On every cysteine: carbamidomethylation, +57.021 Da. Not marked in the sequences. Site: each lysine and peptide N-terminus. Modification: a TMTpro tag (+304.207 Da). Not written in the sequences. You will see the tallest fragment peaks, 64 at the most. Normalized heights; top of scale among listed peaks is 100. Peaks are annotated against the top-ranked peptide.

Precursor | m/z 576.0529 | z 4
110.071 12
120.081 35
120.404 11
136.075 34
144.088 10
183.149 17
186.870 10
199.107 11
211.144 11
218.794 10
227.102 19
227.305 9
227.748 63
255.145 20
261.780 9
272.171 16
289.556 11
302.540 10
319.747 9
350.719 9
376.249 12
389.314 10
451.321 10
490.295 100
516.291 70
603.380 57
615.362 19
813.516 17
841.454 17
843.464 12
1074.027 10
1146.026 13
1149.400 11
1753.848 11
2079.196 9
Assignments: 272.171 y2, 516.291 y4, 615.362 y5, 841.454 y7, 376.249 b1, 490.295 b2, 603.380 b3, 813.516 b5, 255.145 y2-NH3, 183.149 internal-IP-CO, 199.107 internal-PE-CO, 211.144 internal-IP, 227.102 internal-PE, 120.081 imm(F)
Best candidate: ANIPIMDTGENPEVPFPR - fairly confident
Formula: C96[13C]7H162N24[15N]2O31S | Backbone bonds with an ion: 8 of 17 | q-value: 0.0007 | Species: Homo sapiens | Neutral mass: 2300.182 Da

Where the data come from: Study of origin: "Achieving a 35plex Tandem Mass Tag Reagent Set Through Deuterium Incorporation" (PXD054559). This sample is of Homo sapiens origin. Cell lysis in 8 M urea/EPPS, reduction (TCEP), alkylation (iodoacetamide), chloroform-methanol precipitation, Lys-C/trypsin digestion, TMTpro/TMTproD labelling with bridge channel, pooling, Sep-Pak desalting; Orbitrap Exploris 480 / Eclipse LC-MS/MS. Sample conditions: material: cells. Proteolysis: trypsin. Method used for fragmentation: HCD.